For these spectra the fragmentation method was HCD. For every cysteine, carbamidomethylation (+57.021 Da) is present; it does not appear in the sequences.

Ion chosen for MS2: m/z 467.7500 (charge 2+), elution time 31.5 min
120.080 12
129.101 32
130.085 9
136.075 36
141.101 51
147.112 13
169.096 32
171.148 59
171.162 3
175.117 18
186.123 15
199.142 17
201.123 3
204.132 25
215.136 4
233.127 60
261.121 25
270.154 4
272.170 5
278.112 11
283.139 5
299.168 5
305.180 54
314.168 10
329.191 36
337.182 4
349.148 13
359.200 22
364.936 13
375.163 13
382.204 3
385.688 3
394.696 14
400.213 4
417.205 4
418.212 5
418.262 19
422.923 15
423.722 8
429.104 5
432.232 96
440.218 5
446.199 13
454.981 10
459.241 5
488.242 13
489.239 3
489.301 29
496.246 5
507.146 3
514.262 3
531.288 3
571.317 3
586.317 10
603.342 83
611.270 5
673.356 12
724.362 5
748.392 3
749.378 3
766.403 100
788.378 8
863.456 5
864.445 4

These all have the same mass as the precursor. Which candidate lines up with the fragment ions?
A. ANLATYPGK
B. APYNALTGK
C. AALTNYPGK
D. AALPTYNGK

Option B: APYNALTGK. Matches among the b and y ions: 5 for A, 11 for B, 4 for C and 4 for D.

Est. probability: 99%
Marked peaks:
147.112  y1
204.132  y2
305.180  y3
418.262  y4
489.301  y5
603.342  y6
766.403  y7
863.456  y8
432.232  y8++
169.096  b2
446.199  b4
129.101  y1-H2O
130.085  y1-NH3
186.123  y2-H2O
201.123  y4-NH3++
586.317  y6-NH3
748.392  y7-H2O
749.378  y7-NH3
423.722  y8-NH3++
141.101  a2
459.241  parent-NH3++
215.136  int(LT)
233.127  int(PY-CO)
261.121  int(PY)
278.112  int(YN)
299.168  int(NAL)
349.148  int(YNA)
375.163  int(PYN)
136.075  immonium Y